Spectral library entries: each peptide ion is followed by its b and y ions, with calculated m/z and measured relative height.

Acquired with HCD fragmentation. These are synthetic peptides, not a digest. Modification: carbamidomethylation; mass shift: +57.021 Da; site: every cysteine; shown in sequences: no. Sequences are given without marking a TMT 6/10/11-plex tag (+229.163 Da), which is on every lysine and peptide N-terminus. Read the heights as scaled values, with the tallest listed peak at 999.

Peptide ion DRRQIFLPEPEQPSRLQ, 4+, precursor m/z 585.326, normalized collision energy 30
147.076	40	y1
260.160	10	y2
300.677	220	y5^2
345.197	40	b1
386.903	50	b7^3
416.262	10	y3
419.254	100	b8^3
462.268	300	b9^3
477.754	140	y8^2
494.619	210	b10^3
503.294	70	y4
523.309	40	b6^2
537.633	270	b11^3
579.851	200	b7^2
580.319	250	b12^3
600.346	999	y5
628.377	30	b8^2
692.899	979	b9^2
728.405	160	y6
741.425	10	b10^2
805.946	330	b11^2
857.448	40	y7
869.976	70	b12^2
954.500	40	y8

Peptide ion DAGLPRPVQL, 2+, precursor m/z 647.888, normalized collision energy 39
132.102	30	y1
260.160	180	y2
345.197	569	b1
359.229	20	y3
416.234	170	b2
420.250	350	b6^2
456.282	190	y4
468.777	30	b7^2
473.256	490	b3
518.311	80	b8^2
582.340	150	b9^2
586.340	999	b4
612.383	10	y5
683.393	50	b5
709.436	190	y6
839.494	20	b6
879.541	100	y8
950.578	500	y9

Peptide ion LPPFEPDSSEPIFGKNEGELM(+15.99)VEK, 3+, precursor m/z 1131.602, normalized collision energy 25
343.254	999	b1
813.471	166	b5
1025.551	166	b7
1184.627	166	y17^2
1290.667	166	y19^2
1525.775	666	y23^2

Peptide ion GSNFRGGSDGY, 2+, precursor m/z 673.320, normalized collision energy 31
182.081	30	y1
239.103	30	y2
287.192	10	b1
396.222	70	b5^2
488.267	50	b3
496.759	10	b8^2
554.273	999	b9^2
582.783	40	b10^2
635.335	50	b4
791.436	10	b5
858.374	20	y8
972.417	10	y9
1059.449	20	y10

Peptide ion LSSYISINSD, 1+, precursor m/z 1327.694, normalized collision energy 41
343.254	529	b1
430.286	609	b2
517.318	999	b3
680.382	789	b4
793.466	290	b5
880.498	150	b6

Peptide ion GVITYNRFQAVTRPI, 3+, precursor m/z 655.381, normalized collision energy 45
229.155	999	y2
287.192	330	b1
385.256	100	y3
386.260	809	b2
486.303	90	y4
499.344	629	b3
517.303	130	b7^2
544.322	50	y9^2
585.372	120	y5
590.837	50	b8^2
600.392	649	b4
654.867	260	b9^2
656.409	260	y6
690.385	240	b10^2
733.399	50	y12^2
739.919	100	b11^2
763.455	130	b5
784.468	130	y7
789.941	90	y13^2
790.443	100	b12^2
877.498	90	b6
931.536	170	y8

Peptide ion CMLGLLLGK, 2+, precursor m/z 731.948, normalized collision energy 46
376.276	170	y1
390.201	999	b1
433.297	360	y2
521.241	480	b2
546.381	210	y3
634.325	260	b3
659.465	100	y4
691.347	629	b4
772.549	20	y5
804.431	250	b5
829.571	50	y6
917.515	70	b6
942.655	20	y7
1030.599	10	b7